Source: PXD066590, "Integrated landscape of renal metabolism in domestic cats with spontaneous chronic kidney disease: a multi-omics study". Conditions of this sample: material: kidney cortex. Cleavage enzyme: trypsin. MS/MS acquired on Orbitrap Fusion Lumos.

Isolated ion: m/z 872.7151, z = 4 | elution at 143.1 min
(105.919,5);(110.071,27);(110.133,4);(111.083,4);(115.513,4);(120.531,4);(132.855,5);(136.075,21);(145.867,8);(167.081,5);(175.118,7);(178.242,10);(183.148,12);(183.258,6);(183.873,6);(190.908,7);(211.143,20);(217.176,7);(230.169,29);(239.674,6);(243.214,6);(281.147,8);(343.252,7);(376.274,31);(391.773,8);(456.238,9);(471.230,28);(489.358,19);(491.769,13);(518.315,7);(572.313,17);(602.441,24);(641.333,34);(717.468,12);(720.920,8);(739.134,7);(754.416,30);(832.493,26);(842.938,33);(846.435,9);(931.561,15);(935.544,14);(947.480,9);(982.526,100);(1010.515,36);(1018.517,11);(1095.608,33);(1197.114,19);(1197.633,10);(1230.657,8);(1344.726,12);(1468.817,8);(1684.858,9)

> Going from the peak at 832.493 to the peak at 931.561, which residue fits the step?
The interval measures 99.068 and matches valine (V), residue mass 99.068.

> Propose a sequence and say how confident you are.
1) RAQDGIILDLPLYPTHPQDFHEVDDLIK(tmt) (prob. 99%)

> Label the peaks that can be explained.
y1 = 376.274 | y2 = 489.358 | y3 = 602.441 | y4 = 717.468 | y5 = 832.493 | y6 = 931.561 | y9 = 1344.726 | y12 = 1684.858 | y12++ = 842.938 | y15++ = 1010.515 | y18++ = 1197.114 | b4 = 471.230 | b6 = 641.333 | b7 = 754.416 | b9 = 982.526 | b9++ = 491.769 | b10 = 1095.608 | b13 = 1468.817 | internal LP-CO = 183.148 | internal LP = 211.143 | imm H = 110.071 | imm Y = 136.075 | cleaved tag = 230.169

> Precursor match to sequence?
The theoretical value, m/z 872.7160, yields a relative error of -1.1 ppm.

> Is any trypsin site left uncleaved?
Cleavage did not occur after R1; the total is 1.

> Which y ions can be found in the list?
y1, y2, y3, y4, y5, y6, y9, y12, y15 and y18.

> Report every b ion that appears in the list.
b4, b6, b7, b9, b10 and b13.